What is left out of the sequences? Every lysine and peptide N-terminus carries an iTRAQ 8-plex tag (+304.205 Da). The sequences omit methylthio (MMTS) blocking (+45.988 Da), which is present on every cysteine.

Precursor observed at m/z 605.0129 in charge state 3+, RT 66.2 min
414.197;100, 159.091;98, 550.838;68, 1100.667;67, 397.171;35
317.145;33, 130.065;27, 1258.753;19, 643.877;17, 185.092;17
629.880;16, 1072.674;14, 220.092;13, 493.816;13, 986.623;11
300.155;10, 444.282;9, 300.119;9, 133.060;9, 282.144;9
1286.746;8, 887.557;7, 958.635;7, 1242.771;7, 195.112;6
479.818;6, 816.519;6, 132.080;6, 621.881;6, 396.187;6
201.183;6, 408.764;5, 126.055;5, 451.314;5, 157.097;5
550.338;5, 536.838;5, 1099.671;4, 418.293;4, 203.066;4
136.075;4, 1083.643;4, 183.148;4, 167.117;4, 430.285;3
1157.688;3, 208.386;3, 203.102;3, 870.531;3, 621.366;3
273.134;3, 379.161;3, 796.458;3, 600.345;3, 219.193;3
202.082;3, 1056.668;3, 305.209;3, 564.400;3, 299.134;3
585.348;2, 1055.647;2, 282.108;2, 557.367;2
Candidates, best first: {"IRIEAVNWIPPSN": "very high"}
Formula: C76[13C]7H133N22[15N]O22 | Calculated mass: 1812.0201 Da | Error: -1.8 ppm | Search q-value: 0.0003 | Neutral mass: 1812.017 Da | Residues whose order the peaks leave open: R2-E4
Marked peaks:
133.060  y1
220.092  y2
317.145  y3
414.197  y4
418.293  b1
816.519  b4
408.764  b4++
887.557  b5
444.282  b5++
986.623  b6
493.816  b6++
1100.667  b7
550.838  b7++
1286.746  b8
643.877  b8++
202.082  y2-H2O
203.066  y2-NH3
299.134  y3-H2O
300.119  y3-NH3
396.187  y4-H2O
397.171  y4-NH3
557.367  b2-NH3
870.531  b5-NH3
1083.643  b7-NH3
958.635  a6
1072.674  a7
1258.753  a8
157.097  internal PS-CO
167.117  internal PP-CO
185.092  internal PS
195.112  internal PP
282.144  internal PPS
300.155  internal EAV
159.091  W immonium
305.209  whole tag

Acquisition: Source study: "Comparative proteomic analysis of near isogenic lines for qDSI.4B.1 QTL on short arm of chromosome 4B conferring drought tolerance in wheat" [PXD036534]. organism=Triticum aestivum. Flag leaf protein extracted in SDS buffer, chloroform/methanol precipitated, trypsin digested, reduced/alkylated (TCEP/MMTS), iTRAQ 8-plex labelled and pooled; high-pH C18 fractionation into 12 fractions; nanoLC C18 on Q Exactive HF, data-dependent MS/MS. Sample details: strain: near-isogenic line pair qDSI.4B.1-8; material: flag leaf; time: 7 days after anthesis; fraction: 8. Cleavage enzyme: trypsin. Recorded on Q Exactive HF.